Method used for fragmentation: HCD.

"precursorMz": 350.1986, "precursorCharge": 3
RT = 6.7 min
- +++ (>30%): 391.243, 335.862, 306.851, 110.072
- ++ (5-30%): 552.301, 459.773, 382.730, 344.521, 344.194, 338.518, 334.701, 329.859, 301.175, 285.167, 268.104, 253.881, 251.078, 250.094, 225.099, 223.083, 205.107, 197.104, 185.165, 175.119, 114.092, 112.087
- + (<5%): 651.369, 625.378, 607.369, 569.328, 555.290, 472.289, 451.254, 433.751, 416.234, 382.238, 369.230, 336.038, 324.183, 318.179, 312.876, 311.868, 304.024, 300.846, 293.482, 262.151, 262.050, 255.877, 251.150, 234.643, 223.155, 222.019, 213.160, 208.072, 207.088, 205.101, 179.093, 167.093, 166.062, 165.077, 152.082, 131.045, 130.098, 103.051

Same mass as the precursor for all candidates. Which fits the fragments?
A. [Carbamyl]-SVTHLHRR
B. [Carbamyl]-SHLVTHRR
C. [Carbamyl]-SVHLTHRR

Option B, [Carbamyl]-SHLVTHRR. Matched b and y ions stand at 4 for A, 9 for B and 6 for C.

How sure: 99%
Ions assigned:
103.051: a1
110.072: imm. H
112.087: imm. R-NH3
131.045: b1
175.119: y1
185.165: int LV-CO
213.160: int LV
223.155: int HL-CO
234.643: y3^2
250.094: b2-H2O
251.150: int HL
268.104: b2
285.167: y4^2
306.851: y7^3
334.701: y5^2
344.194: parent-H2O^3
344.521: parent-NH3^3
382.238: y6-H2O^2
382.730: y6-NH3^2
391.243: y6^2
451.254: y3-NH3
459.773: y7^2
552.301: y4-NH3
569.328: y4
651.369: y5-NH3